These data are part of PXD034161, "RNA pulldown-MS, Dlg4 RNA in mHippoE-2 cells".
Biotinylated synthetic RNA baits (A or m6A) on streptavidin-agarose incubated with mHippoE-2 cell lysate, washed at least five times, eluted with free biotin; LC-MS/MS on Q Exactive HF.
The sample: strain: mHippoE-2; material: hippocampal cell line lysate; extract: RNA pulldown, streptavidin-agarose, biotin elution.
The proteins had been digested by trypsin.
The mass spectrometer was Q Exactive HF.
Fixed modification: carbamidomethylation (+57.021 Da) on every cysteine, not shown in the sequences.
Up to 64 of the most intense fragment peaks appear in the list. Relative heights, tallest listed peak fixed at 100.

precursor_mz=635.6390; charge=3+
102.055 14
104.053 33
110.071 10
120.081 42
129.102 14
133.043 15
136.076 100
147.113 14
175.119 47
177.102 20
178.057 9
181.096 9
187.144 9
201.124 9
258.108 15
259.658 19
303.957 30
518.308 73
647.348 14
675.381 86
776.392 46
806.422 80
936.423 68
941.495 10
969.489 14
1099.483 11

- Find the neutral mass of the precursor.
  From (m/z − 1.00728) × 3 we get 1903.895 Da.

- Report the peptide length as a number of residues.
  It has 14 residues.

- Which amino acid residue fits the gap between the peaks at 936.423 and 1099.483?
  They sit 163.060 apart, and that matches tyrosine (Y) (residue mass 163.063).

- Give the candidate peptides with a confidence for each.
  RYILEMYCEEPFVR
Probability correct: 99%

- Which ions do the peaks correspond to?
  {"Imm-E": 102.055, "Imm-M": 104.053, "Imm-F": 120.081, "Imm-C(cam)": 133.043, "Imm-Y": 136.076, "y1": 175.119, "y4²⁺": 259.658, "y4": 518.308, "y5": 647.348, "b5": 675.381, "y6": 776.392, "b6": 806.422, "y7": 936.423, "a7": 941.495, "b7": 969.489, "y8": 1099.483}

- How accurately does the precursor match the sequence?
  m/z (calc) = 635.6393; error = -0.5 ppm.

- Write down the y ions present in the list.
  y1, y4, y5, y6, y7 and y8.

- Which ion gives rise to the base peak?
  m/z 136.076 is identified as Imm-Y, representing the immonium ion of tyrosine.